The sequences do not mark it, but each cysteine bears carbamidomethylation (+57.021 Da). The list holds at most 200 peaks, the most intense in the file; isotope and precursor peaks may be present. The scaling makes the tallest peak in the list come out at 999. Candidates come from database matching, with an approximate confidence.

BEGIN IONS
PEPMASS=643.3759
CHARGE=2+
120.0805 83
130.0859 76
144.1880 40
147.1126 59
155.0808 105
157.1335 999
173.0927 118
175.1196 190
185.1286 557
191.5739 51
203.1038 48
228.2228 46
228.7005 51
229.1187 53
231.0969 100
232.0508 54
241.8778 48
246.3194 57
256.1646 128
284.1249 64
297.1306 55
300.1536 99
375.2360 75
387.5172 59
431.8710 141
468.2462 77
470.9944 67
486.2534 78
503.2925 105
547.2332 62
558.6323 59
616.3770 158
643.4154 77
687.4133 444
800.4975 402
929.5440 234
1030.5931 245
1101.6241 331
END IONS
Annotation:
155.0808 → int AT-H2O
157.1335 → a2
173.0927 → int AT
175.1196 → y1
185.1286 → b2
203.1038 → int TE-CO
231.0969 → int TE
256.1646 → b3
375.2360 → y3
468.2462 → b5-H2O
486.2534 → b5
503.2925 → y4
616.3770 → y5
687.4133 → y6
800.4975 → y7
929.5440 → y8
1030.5931 → y9
1101.6241 → y10
What it could be:
1. AIATELAIQTVR, very high
Mods: none
Calculated monoisotopic mass: 1284.7402 Da
Error: -2.3 ppm
Intensity explained: 77%
Bond coverage: 9 of 11
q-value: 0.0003

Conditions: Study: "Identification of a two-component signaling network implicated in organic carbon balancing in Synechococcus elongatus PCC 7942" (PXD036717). Species sampled: Synechococcus elongatus PCC 7942 = FACHB-805. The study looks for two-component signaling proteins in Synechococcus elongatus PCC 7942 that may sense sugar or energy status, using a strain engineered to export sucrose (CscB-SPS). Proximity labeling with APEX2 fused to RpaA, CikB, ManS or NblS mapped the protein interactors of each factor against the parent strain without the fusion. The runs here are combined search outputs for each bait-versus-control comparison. Proteolytic enzyme: trypsin. The instrument in this experiment was Q Exactive. Processing: isotope clusters collapsed and converted to charge 1; other peaks left as measured.